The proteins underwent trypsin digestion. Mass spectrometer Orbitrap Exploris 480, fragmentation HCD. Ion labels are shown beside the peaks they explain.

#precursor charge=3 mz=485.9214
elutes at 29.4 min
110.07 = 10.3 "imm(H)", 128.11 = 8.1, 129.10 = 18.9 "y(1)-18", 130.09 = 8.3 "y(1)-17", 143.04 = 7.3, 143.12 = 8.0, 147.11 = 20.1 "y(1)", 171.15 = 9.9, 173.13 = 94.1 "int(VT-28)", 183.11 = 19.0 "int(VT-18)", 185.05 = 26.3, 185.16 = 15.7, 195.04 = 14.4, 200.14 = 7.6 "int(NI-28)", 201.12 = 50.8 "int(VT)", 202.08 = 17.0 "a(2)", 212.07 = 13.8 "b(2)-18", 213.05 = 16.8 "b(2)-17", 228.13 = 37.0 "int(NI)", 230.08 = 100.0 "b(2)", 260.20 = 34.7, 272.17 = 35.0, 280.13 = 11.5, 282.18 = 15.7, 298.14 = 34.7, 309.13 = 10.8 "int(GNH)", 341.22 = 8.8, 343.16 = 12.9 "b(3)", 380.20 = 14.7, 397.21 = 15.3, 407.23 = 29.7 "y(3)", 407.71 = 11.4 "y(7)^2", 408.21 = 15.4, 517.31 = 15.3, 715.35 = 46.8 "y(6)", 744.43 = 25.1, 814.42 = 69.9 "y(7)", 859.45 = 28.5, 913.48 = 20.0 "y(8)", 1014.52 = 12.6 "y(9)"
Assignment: DNIVTVVGNHPYK (almost certain, 99%)
Elemental formula: C65H102N18O20
Calculated mass: 1454.7518 Da
Precursor error: -6.5 ppm
Backbone bonds with an ion: 8 of 12
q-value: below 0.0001
Order not shown by the fragments: D1-N2, G8-H10, P11-Y12